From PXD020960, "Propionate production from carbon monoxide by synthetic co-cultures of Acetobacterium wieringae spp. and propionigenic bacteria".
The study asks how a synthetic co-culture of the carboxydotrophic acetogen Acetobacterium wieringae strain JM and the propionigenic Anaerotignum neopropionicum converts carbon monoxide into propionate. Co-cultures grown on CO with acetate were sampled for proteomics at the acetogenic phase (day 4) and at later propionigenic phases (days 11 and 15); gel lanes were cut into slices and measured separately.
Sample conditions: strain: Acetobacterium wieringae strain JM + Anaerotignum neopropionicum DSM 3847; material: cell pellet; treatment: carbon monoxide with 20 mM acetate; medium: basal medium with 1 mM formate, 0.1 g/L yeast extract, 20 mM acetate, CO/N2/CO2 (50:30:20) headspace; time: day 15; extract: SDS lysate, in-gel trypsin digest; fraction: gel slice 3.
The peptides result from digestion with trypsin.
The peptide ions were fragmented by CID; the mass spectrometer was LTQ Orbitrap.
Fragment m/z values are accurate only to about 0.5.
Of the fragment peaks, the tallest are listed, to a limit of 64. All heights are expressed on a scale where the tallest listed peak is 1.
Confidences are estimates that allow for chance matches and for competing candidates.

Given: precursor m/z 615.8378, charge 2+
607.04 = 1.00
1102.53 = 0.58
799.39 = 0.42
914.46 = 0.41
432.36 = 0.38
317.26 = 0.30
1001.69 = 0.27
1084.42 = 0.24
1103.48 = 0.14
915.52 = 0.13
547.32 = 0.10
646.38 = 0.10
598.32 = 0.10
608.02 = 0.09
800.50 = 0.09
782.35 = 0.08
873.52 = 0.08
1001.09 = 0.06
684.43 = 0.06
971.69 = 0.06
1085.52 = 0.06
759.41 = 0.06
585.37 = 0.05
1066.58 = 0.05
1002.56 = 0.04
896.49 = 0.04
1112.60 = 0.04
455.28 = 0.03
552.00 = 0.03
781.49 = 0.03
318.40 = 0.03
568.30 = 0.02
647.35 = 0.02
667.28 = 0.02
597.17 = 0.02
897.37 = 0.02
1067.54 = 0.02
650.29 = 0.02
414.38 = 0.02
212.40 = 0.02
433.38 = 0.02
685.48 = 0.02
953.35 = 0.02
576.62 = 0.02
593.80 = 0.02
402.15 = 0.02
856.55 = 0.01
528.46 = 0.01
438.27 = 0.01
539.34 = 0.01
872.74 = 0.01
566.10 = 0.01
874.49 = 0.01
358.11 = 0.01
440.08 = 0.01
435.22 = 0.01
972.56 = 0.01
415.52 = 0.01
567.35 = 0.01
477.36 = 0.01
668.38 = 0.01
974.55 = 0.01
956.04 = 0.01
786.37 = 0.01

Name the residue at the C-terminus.
The residue is lysine (K).

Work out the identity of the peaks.
y3 (317.26), y4-18 (414.38), y4 (432.36), y4 iso1 (433.38), b5-17 (455.28), y5 (547.32), y11^2 (552.00), b6-17 (568.30), b6 (585.37), prec-18^2 (607.04), y6 (646.38), y6 iso1 (647.35), b7 (684.43), b7 iso1 (685.48), y7 (759.41), b8-18 (781.49), b8-17 (782.35), b8 (799.39), b8 iso1 (800.50), y8 (873.52), y8 iso1 (874.49), b9-18 (896.49), b9 (914.46), b9 iso1 (915.52), y10 (1001.69), y10 iso1 (1002.56), b11-18 (1066.58), y11 (1102.53), y11 iso1 (1103.48)

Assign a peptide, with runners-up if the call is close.
KTGANLVDDGLK - firm